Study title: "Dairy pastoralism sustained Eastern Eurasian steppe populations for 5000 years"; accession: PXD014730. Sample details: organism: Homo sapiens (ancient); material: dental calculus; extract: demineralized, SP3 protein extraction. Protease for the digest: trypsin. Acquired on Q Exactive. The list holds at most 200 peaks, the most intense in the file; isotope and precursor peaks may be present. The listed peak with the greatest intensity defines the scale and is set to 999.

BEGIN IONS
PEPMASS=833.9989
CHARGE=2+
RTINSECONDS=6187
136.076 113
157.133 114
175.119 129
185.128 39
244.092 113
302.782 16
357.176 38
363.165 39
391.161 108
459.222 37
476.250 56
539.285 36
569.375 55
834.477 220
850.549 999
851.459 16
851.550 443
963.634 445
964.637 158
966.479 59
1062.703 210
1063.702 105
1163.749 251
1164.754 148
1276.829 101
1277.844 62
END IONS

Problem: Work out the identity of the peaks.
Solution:
175.119: y1 +R
569.375: y5
850.549: y8 +PIA
963.634: y9 +L
1062.703: y10 +V
1163.749: y11 +T
1276.829: y12 +L
391.161: b3 +FDQ
363.165: a3
157.133: int IA-CO
185.128: int IA
244.092: int DQ
357.176: int DQL
851.550: y8 isotope
964.637: y9 isotope
1063.702: y10 isotope
1164.754: y11 isotope
1277.844: y12 isotope

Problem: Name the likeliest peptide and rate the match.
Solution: FDQLTVLPIAPLLAR (prob. 99%)

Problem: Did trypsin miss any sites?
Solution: Count: 0.